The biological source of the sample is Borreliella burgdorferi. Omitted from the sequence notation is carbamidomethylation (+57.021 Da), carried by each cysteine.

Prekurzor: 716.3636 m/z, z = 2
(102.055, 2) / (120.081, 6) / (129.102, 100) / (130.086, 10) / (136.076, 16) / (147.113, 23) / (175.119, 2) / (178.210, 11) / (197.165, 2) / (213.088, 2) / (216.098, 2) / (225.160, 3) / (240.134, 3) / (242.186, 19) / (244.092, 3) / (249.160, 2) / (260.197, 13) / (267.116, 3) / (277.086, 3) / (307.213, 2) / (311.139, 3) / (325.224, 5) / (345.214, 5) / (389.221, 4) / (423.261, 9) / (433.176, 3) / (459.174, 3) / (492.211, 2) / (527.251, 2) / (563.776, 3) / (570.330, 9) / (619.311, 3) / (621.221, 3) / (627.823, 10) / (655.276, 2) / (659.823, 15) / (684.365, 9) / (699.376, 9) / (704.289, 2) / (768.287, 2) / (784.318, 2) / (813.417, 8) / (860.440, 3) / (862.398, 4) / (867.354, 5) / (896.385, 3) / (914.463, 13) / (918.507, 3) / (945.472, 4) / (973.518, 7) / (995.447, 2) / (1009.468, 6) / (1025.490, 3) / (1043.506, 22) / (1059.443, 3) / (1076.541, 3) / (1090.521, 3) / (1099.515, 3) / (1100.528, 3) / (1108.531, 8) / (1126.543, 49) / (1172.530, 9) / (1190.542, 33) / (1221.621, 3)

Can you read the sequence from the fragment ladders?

Taking the precursor at m/z 716.3636 with its charge of 2+, we get a neutral mass of 1430.713 Da.

In the y series, reading runs from the C-terminus and begins at water plus a proton (19.018):
y1 147.113: +128.095 = K
y2 260.197: +113.084 = L/I
y3 423.261: +163.064 = Y
y4 570.330: +147.069 = F
y5 699.376: +129.046 = E
y6 813.417: +114.041 = N
y7 914.463: +101.046 = T
y8 1043.506: +129.043 = E
y9 1190.542: +147.036 = M(+15.99)
Gap from the last y ion to MH+: 241.18 = tentatively K + L/I, order unknown

From the N-terminus, the b series, with one proton (1.007) as its origin:
b2 242.186: +241.179 = tentatively K + L/I, order unknown
b3 389.221: +147.035 = M(+15.99)
b5 619.311: +230.090 = tentatively E + T, or M + V, order unknown
b7 862.398: +243.087 = tentatively D + Q, or E + N, or G + W, order unknown
b8 1009.468: +147.070 = F
b9 1172.530: +163.062 = Y
How far from the last b ion to MH+ minus water? 241.18 = tentatively K + L/I, order unknown

That gives <gap 241.179>M[Oxidation]ETNEFYLK; these steps do not settle the rest. Any L could be I.

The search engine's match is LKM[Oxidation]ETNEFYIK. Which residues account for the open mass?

- LK: calculated 241.179, observed 241.179
Its calculated mass is 1430.712 Da, and the precursor gives 1430.713.

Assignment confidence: 0.99
Peak labels:
| m/z | ion |
|---|---|
| 102.055 | Imm-E |
| 120.081 | Imm-F |
| 129.102 | y1-18 |
| 130.086 | y1-17 |
| 136.076 | Imm-Y |
| 147.113 | y1 |
| 216.098 | TN internal |
| 225.160 | b2-17 |
| 242.186 | b2 |
| 244.092 | NE internal |
| 260.197 | y2 |
| 277.086 | M[Oxidation]E internal |
| 311.139 | FY internal |
| 325.224 | b3-64 |
| 389.221 | b3 |
| 423.261 | y3 |
| 492.211 | TNEF internal |
| 570.330 | y4 |
| 619.311 | b5 |
| 627.823 | y10-64(2+) |
| 659.823 | y10(2+) |
| 684.365 | prec-64(2+) |
| 699.376 | y5 |
| 813.417 | y6 |
| 862.398 | b7 |
| 914.463 | y7 |
| 945.472 | b8-64 |
| 1009.468 | b8 |
| 1025.490 | y8-18 |
| 1043.506 | y8 |
| 1108.531 | b9-64 |
| 1126.543 | y9-64 |
| 1172.530 | b9 |
| 1190.542 | y9 |
| 1221.621 | b10-64 |